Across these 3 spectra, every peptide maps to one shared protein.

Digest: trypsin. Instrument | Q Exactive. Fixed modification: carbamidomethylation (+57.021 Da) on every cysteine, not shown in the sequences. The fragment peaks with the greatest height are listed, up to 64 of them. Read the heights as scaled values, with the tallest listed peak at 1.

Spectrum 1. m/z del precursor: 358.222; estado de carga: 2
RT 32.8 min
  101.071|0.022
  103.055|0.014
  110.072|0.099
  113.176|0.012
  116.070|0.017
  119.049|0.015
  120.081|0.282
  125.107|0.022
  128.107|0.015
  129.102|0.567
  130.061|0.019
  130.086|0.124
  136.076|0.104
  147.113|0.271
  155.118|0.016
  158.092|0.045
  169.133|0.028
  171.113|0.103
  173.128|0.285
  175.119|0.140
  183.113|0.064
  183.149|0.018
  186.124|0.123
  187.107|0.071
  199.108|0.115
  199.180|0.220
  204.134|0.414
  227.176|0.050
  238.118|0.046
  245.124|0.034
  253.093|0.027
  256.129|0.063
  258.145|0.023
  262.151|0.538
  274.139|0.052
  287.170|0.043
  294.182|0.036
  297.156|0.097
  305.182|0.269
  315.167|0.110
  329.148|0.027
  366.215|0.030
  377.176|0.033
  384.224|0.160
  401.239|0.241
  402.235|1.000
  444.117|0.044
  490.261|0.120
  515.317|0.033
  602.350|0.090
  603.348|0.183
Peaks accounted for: 147.113 (y1 +K), 204.134 (y2 +G), 305.182 (y3 +T), 402.235 (y4 +P), 515.317 (y5 +I), 602.350 (y6 +S), 129.102 (y1-H2O), 130.086 (y1-NH3), 186.124 (y2-H2O), 187.107 (y2-NH3), 287.170 (y3-H2O), 384.224 (y4-H2O), 183.113 (b2-H2O), 173.128 (a2), 171.113 (int(PT-CO)), 199.108 (int(PT)), 238.118 (int(PTG-H2O)), 256.129 (int(PTG))
Best match: LSIPTGK (99%)

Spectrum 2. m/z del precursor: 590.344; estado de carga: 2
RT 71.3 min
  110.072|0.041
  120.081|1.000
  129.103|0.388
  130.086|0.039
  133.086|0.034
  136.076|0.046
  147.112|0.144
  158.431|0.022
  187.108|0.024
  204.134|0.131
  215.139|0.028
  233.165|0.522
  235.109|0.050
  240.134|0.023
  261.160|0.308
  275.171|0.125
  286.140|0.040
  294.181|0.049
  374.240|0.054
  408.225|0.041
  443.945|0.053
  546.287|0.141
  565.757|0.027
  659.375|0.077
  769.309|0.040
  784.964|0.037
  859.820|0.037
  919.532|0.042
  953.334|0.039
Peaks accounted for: 147.112 (y1 +K), 204.134 (y2 +G), 275.171 (y3 +A), 374.240 (y4 +V), 546.287 (y6 +GD), 659.375 (y7 +I), 919.532 (y9 +FL), 261.160 (b2 +FL), 408.225 (b3 +F), 129.103 (y1-H2O), 130.086 (y1-NH3), 187.108 (y2-NH3), 233.165 (a2), 286.140 (int(IGD)), 120.081 (immonium F)
Best match: FLFLIGDVAGK (99%)

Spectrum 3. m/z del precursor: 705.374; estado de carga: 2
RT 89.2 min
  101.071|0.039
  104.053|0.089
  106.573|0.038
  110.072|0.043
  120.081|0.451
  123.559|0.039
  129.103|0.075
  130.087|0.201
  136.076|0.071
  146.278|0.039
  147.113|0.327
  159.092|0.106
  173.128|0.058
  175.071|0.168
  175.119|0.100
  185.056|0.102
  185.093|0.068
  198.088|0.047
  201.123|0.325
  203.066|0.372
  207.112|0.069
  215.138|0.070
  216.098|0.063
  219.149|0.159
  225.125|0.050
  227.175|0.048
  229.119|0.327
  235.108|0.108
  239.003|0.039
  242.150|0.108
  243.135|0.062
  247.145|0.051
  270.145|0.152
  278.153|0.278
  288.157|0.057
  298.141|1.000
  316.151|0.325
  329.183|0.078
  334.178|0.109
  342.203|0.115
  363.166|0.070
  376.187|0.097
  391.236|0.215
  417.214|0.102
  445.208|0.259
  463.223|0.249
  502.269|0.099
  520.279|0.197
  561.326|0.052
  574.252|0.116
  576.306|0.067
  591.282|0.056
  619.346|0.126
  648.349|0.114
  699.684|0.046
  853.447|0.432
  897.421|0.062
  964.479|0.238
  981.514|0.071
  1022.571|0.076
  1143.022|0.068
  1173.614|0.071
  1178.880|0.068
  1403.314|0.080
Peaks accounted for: 147.113 (y1 +K), 278.153 (y2 +M), 391.236 (y3 +L), 520.279 (y4 +E), 619.346 (y5 +V), 853.447 (y7 +SF), 981.514 (y8 +Q), 203.066 (b2 +DS), 316.151 (b3 +I), 129.103 (y1-H2O), 130.087 (y1-NH3), 502.269 (y4-H2O), 964.479 (y8-NH3), 185.056 (b2-H2O), 298.141 (b3-H2O), 175.071 (a2), 288.157 (a3), 173.128 (int(SI-CO)), 198.088 (int(QS-H2O)), 201.123 (int(SI)), 207.112 (int(SF-CO)), 215.138 (int(EL-CO)), 216.098 (int(QS)), 219.149 (int(FV-CO)), 225.125 (int(EL-H2O)), 227.175 (int(IL)), 229.119 (int(VE)), 235.108 (int(SF)), 242.150 (int(LQ)), 243.135 (int(EL)), 247.145 (int(FV)), 329.183 (int(LQS)), 334.178 (int(SFV)), 342.203 (int(VEL)), 363.166 (int(QSF)), 376.187 (int(FVE)), 101.071 (immonium Q), 104.053 (immonium M), 120.081 (immonium F)
Best match: DSILQSFVELMK (99%)

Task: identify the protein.
SpoIIE family protein phosphatase (FUT82_11445, A0A0B7GXX5, Treponema phagedenis).

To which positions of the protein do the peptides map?
DSILQSFVELMK (316-327), LSIPTGK (357-363), FLFLIGDVAGK (518-528).

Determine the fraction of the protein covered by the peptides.
Residue count: 30 covered of 710 total (4%).